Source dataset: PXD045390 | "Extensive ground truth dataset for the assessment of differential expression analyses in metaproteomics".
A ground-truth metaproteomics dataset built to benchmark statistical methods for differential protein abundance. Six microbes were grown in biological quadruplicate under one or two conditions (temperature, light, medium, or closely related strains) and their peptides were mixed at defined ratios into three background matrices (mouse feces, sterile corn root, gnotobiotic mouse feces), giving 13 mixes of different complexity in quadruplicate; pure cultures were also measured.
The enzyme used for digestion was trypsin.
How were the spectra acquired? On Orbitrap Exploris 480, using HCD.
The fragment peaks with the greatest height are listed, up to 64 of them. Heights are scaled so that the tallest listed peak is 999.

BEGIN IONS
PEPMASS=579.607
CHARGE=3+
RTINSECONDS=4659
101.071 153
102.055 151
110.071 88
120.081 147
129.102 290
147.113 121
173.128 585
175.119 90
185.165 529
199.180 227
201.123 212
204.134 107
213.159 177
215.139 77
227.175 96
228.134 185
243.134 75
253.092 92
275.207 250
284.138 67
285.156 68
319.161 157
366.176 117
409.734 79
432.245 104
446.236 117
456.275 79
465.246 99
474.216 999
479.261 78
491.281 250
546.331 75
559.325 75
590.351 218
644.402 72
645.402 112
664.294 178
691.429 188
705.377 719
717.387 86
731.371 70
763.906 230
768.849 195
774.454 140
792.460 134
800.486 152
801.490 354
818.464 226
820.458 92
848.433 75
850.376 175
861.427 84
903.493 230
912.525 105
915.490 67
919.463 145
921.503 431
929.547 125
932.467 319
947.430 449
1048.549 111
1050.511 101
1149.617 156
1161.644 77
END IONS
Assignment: TVAYDHMAMSALAAER
Estimated probability: 90%
Monoisotopic mass: 1735.8022 Da
Share of listed intensity explained: 16%
Backbone bonds with an ion: 8 of 15
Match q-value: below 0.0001
Observed mass: 1735.799 Da
Order taken from the database: T1-V2, A3-H6, S10-A11, A13-E15
Fragment assignments:
m/z 173.128: a2
m/z 201.123: b2
m/z 768.849: y14²⁺
m/z 102.055: immonium E
m/z 919.463: y9
m/z 446.236: y4
m/z 1050.511: y10
m/z 175.119: y1
m/z 110.071: immonium H
m/z 717.387: y7
m/z 559.325: y5
m/z 848.433: y8
Apparently also in the isolation window: VIDHLLTEIDVTDKK [z=3] - y1 147.113, b2 213.159, y2 275.207, b4 465.246, y4 491.281, y5 590.351, y6 705.377, b7 792.460, y7 818.464, b8 921.503, y9 1048.549, b10 1149.617